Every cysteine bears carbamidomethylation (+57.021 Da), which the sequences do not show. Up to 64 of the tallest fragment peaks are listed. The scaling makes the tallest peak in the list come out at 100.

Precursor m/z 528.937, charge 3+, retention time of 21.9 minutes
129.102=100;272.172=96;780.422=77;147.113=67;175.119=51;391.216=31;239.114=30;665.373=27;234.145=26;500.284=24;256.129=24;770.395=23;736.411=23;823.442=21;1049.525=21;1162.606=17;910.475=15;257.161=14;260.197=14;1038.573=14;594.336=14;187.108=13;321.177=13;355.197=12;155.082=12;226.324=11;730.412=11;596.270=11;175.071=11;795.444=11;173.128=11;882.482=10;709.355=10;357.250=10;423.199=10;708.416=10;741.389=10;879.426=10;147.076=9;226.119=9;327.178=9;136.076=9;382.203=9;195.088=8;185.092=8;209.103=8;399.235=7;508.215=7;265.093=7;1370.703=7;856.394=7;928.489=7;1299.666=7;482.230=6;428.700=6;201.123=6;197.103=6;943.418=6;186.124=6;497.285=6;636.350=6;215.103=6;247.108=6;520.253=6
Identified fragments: y1 at 175.119, a2 at 187.108, b2 at 215.103, y6-NH3^2 at 382.203, b4 at 423.199, b10^2 at 520.253, y6 at 780.422, y9 at 1049.525, y10 at 1162.606, y11 at 1299.666, y12 at 1370.703
Top hit: DVAHLGPDPHRQSR
Probability correct: 99%
Formula: C66H105N25O21
Intensity explained: 20%
Bond coverage: 7 of 13
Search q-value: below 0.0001
Organism: Rattus norvegicus
Precursor neutral mass: 1583.789 Da
Order not fixed by the main ion series: D1-V2, G6-D8, P9-H10, R11-S13

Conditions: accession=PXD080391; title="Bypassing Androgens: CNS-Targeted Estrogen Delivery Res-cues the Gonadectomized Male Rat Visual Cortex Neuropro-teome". The biological material was derived from Rattus norvegicus. The study asks how androgen deprivation by orchiectomy changes the visual cortex proteome of male Brown Norway rats. It also tests whether brain-targeted estradiol delivery from DHED prodrug eye drops reverses these changes. The discovery comparison is intact (naive) versus orchiectomized rats, n=5 each; a second set compares orchiectomized rats given DHED or vehicle eye drops for 21 days. Conditions of this sample: strain: Brown Norway; material: visual cortex. enzyme=trypsin. Instrument: Orbitrap Exploris 480.